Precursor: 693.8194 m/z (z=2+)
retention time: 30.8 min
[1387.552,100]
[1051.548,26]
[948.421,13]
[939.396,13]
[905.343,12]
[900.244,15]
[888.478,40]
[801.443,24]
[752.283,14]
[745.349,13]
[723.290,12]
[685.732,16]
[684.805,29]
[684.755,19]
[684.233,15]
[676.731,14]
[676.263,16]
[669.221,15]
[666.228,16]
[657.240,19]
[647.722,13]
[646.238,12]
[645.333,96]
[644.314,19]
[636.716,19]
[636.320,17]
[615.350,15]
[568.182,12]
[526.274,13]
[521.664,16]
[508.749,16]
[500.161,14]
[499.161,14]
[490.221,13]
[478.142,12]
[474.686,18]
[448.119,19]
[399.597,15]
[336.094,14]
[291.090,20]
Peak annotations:
mz,ion
615.350,y5
801.443,y7 +VS
888.478,y8 +S
1051.548,y9 +Y
526.274,y9(2+)
336.094,b3 +S[Phospho]PA
499.161,b4 +Y
568.182,b5-H2O
684.805,parent-H2O(2+)
Possible sequences:
1. S[Phospho]PAYSVSTIEPR | likely
2. SPAY[Phospho]SVSTIEPR | long shot
Positional isomers that this scan does not fully resolve.
Protein match: SLIT and NTRK-like protein 5 (SLITRK5, O94991)
Measured neutral mass: 1385.624 Da

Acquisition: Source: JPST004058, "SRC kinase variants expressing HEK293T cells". The sample was obtained from Homo sapiens. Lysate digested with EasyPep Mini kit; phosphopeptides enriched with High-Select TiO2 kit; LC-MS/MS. Conditions of this sample: strain: HEK293T; material: cell lysate; extract: TiO2 phosphopeptide enrichment. The sample was digested using trypsin.